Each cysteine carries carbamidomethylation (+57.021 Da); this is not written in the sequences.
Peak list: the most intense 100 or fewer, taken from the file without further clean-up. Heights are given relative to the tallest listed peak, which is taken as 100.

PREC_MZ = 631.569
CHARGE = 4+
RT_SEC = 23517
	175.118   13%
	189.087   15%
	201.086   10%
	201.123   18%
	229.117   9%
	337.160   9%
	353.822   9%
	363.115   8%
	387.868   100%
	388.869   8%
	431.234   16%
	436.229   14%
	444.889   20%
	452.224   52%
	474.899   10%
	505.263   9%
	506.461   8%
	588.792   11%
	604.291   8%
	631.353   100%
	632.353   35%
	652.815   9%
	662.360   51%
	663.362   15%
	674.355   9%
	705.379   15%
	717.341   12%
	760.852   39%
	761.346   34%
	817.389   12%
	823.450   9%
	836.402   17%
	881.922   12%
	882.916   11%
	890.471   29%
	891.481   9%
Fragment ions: 175.118: y(1) +R, 431.234: y(4) +NAA, 674.355: y(6) +KD, 652.815: y(11)++, 717.341: y(12)++ +E, 760.852: y(13)++ +S, 817.389: y(14)++ +L, 881.922: y(15)++ +E, 452.224: b(4), 662.360: b(6) +PL, 890.471: b(8) +VE, 201.123: int LS, 229.117: int VE, 663.362: b(6) isotope, 891.481: b(8) isotope
Potential peptides:
1. HSNLPLVELSEEEQMIKDNAAR (90%)
Modified residues: none; Formula: C106H175N31O38S; Monoisotopic mass: 2522.2435 Da; Explained intensity: 40%; Bonds covered: 10 of 21; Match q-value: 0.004; Protein match: Short-chain specific acyl-CoA dehydrogenase, mitochondrial (TRIADDRAFT_20131, B3RK78); Location: 36-57; Termini: one end was not made by the enzyme; Order taken from the database: H1-L4, P5-L6, E12-I16, K17-D18, N19-A21

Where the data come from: The analysed material came from Trichoplax sp. H2. Sample conditions: material: whole animals. Digestion of the proteins employed trypsin. Fragmentation: HCD; instrument: Q Exactive.